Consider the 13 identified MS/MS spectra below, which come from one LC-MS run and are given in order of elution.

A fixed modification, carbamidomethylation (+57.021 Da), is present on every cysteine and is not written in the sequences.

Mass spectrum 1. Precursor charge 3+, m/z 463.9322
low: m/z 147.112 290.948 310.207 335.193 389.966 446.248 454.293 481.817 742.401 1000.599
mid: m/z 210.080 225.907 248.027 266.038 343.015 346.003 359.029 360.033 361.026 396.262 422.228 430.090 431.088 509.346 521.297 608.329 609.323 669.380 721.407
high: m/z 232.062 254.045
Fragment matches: 147.112 = y1 +K; 335.193 = y3 +TS; 422.228 = y4 +S; 521.297 = y5 +V; 608.329 = y6 +S; 721.407 = y7 +L; 396.262 = b4; 509.346 = b5 +I; 669.380 = b6 +C
Candidates:
- KAPVICLSVSTSK (0.99)
Cleavages seen: 8 of 12
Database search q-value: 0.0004

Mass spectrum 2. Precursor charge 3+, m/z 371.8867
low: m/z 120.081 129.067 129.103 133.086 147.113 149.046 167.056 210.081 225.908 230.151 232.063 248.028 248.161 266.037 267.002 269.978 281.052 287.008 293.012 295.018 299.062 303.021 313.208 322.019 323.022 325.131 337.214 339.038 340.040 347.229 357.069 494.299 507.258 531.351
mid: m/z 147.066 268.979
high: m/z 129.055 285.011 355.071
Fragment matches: 147.113 = y1 +K; 248.161 = y2 +T; 347.229 = y3 +V; 494.299 = y4 +F; 129.103 = y1-H2O; 230.151 = y2-H2O; 120.081 = F immonium
Candidates:
- NAHLAIFVTK (0.90)
Cleavages seen: 4 of 9
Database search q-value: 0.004

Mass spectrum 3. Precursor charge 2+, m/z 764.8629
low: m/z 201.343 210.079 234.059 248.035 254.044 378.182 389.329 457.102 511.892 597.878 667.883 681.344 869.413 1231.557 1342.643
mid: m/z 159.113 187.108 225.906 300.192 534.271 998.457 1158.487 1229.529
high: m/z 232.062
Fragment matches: 378.182 = y3 +CAK; 534.271 = y5 +GV; 681.344 = y6 +F; 869.413 = y8 +ST; 998.457 = y9 +E; 1158.487 = y10 +C; 1229.529 = y11 +A; 187.108 = b2 +SV; 300.192 = b3 +I; 159.113 = a2
Candidates:
- SVIACESTFGVCAK (0.99)
Cleavages seen: 8 of 13
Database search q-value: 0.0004

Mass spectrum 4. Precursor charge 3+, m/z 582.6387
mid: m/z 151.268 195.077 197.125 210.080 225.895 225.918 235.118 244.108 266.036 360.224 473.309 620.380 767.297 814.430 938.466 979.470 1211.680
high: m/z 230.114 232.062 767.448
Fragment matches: 360.224 = y3 +NVK; 473.309 = y4 +I; 620.380 = y5 +F; 767.448 = y6 +F; 230.114 = b2 +TQ; 979.470 = b10; 235.118 = internal PH
Candidates:
- TQAPHSASAQFFINVK (0.90)
Cleavages seen: 5 of 15
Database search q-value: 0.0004

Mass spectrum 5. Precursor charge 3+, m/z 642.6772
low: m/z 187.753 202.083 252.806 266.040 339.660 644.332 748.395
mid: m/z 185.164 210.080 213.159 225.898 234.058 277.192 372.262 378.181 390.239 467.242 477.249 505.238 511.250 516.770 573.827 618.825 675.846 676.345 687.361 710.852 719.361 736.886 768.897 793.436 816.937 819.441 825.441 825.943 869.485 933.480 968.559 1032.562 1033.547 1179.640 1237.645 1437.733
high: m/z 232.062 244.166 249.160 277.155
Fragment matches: 244.166 = y2 +PK; 372.262 = y3 +K; 748.395 = y6 +M[Oxidation]TQ; 819.441 = y7 +A; 933.480 = y8 +N; 467.242 = y8²⁺; 1032.562 = y9 +V; 1179.640 = y10 +F; 618.825 = y11²⁺ +G; 675.846 = y12²⁺ +N; 1437.733 = y13 +S; 719.361 = y13²⁺; 768.897 = y14²⁺ +V; 825.441 = y15²⁺ +L; 277.155 = b2 +IY; 390.239 = b3 +L; 869.485 = y8-CH4SO; 968.559 = y9-CH4SO; 687.361 = y13-CH4SO²⁺; 710.852 = y13-NH3²⁺; 793.436 = y15-CH4SO²⁺; 816.937 = y15-NH3²⁺; 249.160 = a2; 185.164 = internal LV-CO; 202.083 = internal SN; 213.159 = internal LV; 676.345 = y12²⁺ iso1; 825.943 = y15²⁺ iso1
Candidates:
- IYLVSNGFVNAM[Oxidation]TQKPK (0.99)
Cleavages seen: 12 of 16
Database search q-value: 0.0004

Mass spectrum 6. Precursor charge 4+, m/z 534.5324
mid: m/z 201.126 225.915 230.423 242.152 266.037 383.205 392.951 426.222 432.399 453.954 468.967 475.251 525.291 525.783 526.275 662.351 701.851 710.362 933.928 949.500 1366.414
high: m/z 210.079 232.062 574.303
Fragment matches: 426.222 = y4; 525.291 = y5 +V; 662.351 = y6 +H; 949.500 = y9 +SSL; 475.251 = y9²⁺; 525.783 = y10²⁺ +T; 574.303 = y11²⁺ +P; 383.205 = y11³⁺; 710.362 = y14²⁺ +SAN; 242.152 = b2 +IQ; 701.851 = y14-NH3²⁺; 201.126 = internal SL
Candidates:
- IQVEFVSANPTSSLHVGHGR (0.90)
Cleavages seen: 8 of 19
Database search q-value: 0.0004

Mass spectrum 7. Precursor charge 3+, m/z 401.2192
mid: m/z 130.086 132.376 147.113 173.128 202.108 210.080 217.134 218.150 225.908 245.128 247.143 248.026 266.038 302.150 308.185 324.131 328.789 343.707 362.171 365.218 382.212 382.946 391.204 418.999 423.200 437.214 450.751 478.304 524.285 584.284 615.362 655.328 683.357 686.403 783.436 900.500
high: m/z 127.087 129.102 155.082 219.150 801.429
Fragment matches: 147.113 = y1 +K; 218.150 = y2 +A; 365.218 = y3 +F; 478.304 = y4 +L; 615.362 = y5 +H; 308.185 = y5²⁺; 686.403 = y6 +A; 343.707 = y6²⁺; 801.429 = y7 +D; 900.500 = y8 +V; 450.751 = y8²⁺; 524.285 = y9²⁺ +F; 382.212 = y10³⁺ +P; 155.082 = b2 +GP; 302.150 = b3 +F; 129.102 = y1-H2O; 130.086 = y1-NH3; 127.087 = a2; 217.134 = internal PF-CO; 219.150 = internal FV-CO; 245.128 = internal PF; 247.143 = internal FV; 324.131 = internal DAH; 362.171 = internal FVD; 423.200 = internal VDAH; 437.214 = internal DAHL
Candidates:
- GPFVDAHLFAK (0.99)
Cleavages seen: 10 of 10
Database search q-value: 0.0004

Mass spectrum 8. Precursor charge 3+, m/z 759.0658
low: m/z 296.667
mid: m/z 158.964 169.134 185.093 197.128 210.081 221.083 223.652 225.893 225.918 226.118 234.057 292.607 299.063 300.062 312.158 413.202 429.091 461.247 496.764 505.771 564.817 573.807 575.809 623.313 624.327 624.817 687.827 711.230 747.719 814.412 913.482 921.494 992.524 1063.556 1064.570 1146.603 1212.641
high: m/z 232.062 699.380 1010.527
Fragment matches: 699.380 = y6; 814.412 = y7 +D; 913.482 = y8 +V; 1010.527 = y9 +P; 505.771 = y9²⁺; 1212.641 = y11 +TT; 921.494 = b7; 461.247 = b7²⁺; 992.524 = b8 +A; 496.764 = b8²⁺; 1063.556 = b9 +A; 1146.603 = b10-H2O; 573.807 = b10-H2O²⁺; 624.327 = b11-H2O²⁺; 624.817 = b11-NH3²⁺; 169.134 = internal PV-CO; 197.128 = internal PV; 226.118 = internal PQ; 312.158 = internal PVD; 413.202 = internal TPVD
Candidates:
- RPIYLDYAATTPVDPQVAER (0.90)
Cleavages seen: 7 of 19
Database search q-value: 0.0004

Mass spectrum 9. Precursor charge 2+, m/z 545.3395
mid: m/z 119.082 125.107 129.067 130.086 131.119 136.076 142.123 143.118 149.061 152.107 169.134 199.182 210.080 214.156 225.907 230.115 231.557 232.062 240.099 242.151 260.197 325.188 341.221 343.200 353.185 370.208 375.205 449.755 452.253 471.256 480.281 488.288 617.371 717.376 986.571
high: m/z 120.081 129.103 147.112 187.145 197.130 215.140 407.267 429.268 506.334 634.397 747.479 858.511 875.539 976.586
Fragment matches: 147.112 = y1 +K; 260.197 = y2 +L; 407.267 = y3 +F; 506.334 = y4 +V; 634.397 = y5 +Q; 747.479 = y6 +I; 875.539 = y7 +Q; 976.586 = y8 +T; 215.140 = b2 +LT; 343.200 = b3 +Q; 129.103 = y1-H2O; 130.086 = y1-NH3; 617.371 = y5-NH3; 858.511 = y7-NH3; 480.281 = y8-NH3²⁺; 197.130 = b2-H2O; 325.188 = b3-H2O; 187.145 = a2; 214.156 = internal QI-CO; 230.115 = internal TQ; 242.151 = internal QI; 341.221 = internal IQV; 370.208 = internal QIQ; 375.205 = internal QVF; 471.256 = internal TQIQ; 488.288 = internal IQVF; 120.081 = F immonium
Candidates:
- LTQIQVFLK (0.99)
Cleavages seen: 8 of 8
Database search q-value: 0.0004

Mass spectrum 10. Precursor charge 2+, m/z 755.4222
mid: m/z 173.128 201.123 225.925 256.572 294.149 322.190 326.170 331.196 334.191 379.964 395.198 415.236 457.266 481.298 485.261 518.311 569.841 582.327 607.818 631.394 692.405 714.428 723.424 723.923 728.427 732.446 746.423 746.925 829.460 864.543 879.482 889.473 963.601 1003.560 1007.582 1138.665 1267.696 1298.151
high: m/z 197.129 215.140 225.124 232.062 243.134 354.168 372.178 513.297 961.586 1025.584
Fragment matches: 294.149 = y2 +M[Oxidation]K; 395.198 = y3 +T; 692.405 = y6 +ALI; 829.460 = y7 +H; 415.236 = y7²⁺; 1025.584 = y9 +PV; 513.297 = y9²⁺; 1138.665 = y10 +I; 569.841 = y10²⁺; 1267.696 = y11 +E; 243.134 = b2 +EL; 372.178 = b3 +E; 485.261 = b4 +I; 889.473 = b8; 331.196 = y3-CH4SO; 961.586 = y9-CH4SO; 1007.582 = y9-H2O; 481.298 = y9-CH4SO²⁺; 225.124 = b2-H2O; 354.168 = b3-H2O; 215.140 = a2; 457.266 = a4; 723.424 = prec-CH4SO²⁺; 746.423 = prec-H2O²⁺; 197.129 = internal PV; 322.190 = internal HAL; 334.191 = internal PVH; 518.311 = internal PVHAL; 631.394 = internal PVHALI; 723.923 = prec-CH4SO²⁺ iso1; 746.925 = prec-H2O²⁺ iso1
Candidates:
- ELEIPVHALITM[Oxidation]K (0.99)
Cleavages seen: 8 of 12
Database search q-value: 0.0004

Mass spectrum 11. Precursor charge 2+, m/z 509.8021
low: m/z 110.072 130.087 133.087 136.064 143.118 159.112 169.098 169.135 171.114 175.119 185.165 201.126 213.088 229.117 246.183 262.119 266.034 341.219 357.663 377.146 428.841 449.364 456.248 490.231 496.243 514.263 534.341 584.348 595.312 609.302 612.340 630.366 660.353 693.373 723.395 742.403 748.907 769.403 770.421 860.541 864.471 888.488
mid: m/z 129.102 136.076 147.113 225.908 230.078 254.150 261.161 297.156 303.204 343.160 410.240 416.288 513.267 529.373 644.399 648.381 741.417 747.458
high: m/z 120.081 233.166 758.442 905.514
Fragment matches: 147.113 = y1 +K; 246.183 = y2 +V; 303.204 = y3 +G; 416.288 = y4 +L; 529.373 = y5 +L; 644.399 = y6 +D; 758.442 = y7 +N; 905.514 = y8 +F; 261.161 = b2 +LF; 490.231 = b4 +ND; 129.102 = y1-H2O; 130.087 = y1-NH3; 741.417 = y7-NH3; 888.488 = y8-NH3; 233.166 = a2; 143.118 = internal LG-CO; 171.114 = internal LG; 201.126 = internal DL-CO; 229.117 = internal DL; 230.078 = internal ND; 262.119 = internal FN; 343.160 = internal NDL; 377.146 = internal FND; 456.248 = internal NDLL; 120.081 = F immonium
Candidates:
- LFNDLLGVK (0.99)
Cleavages seen: 8 of 8
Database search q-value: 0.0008
Likely also present: GTLVNFVLR, 2+, precursor 509.81. Ions: 175.119 = y1; 534.341 = y4; 648.381 = y5; 747.458 = y6; 860.541 = y7

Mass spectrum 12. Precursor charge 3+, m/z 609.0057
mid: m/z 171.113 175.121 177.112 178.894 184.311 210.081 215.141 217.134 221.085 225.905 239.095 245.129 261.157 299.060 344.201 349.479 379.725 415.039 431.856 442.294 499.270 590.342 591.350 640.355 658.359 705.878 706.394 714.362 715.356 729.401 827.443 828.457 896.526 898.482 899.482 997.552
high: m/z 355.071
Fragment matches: 261.157 = y2 +NK; 499.270 = y4 +TH; 714.362 = y6 +SQ; 827.443 = y7 +L; 898.482 = y8 +A; 997.552 = y9 +V; 705.878 = y14²⁺; 171.113 = b2 +GI; 828.457 = b9; 344.201 = internal PFV; 899.482 = y8 iso1
Candidates:
- GIPFVAATAVALSQTHNK (0.90)
Cleavages seen: 8 of 17
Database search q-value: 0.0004

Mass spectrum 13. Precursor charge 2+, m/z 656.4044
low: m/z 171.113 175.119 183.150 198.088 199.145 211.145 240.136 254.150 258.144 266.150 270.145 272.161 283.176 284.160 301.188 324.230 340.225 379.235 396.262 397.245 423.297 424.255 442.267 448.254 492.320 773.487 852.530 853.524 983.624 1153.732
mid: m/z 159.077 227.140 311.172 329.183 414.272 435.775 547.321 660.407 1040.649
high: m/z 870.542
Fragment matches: 175.119 = y1 +R; 448.254 = y4 +SVS; 547.321 = y5 +V; 660.407 = y6 +L; 773.487 = y7 +L; 870.542 = y8 +P; 435.775 = y8²⁺; 983.624 = y9 +L; 492.320 = y9²⁺; 1040.649 = y10 +G; 1153.732 = y11 +L; 159.077 = b2 +SA; 272.161 = b3 +L; 329.183 = b4 +G; 442.267 = b5 +L; 852.530 = y8-H2O; 853.524 = y8-NH3; 254.150 = b3-H2O; 311.172 = b4-H2O; 424.255 = b5-H2O; 301.188 = a4; 414.272 = a5; 171.113 = internal LG; 183.150 = internal LP-CO; 211.145 = internal LP; 324.230 = internal LPL; 423.297 = internal PLLV
Candidates:
- SALGLPLLVSVSR (0.99)
Cleavages seen: 9 of 12
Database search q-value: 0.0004

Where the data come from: The study profiles lysine acetylation across the proteome of the Acinetobacter baumannii phage vB_AbaM_DLP3. It compares purified phage particles with phage-infected host cells sampled 15 minutes after infection, and tests several protein solubilisation methods (urea, RapiGest, deoxycholate) to improve coverage. Protease used: trypsin. Acquired on Q Exactive HF with HCD.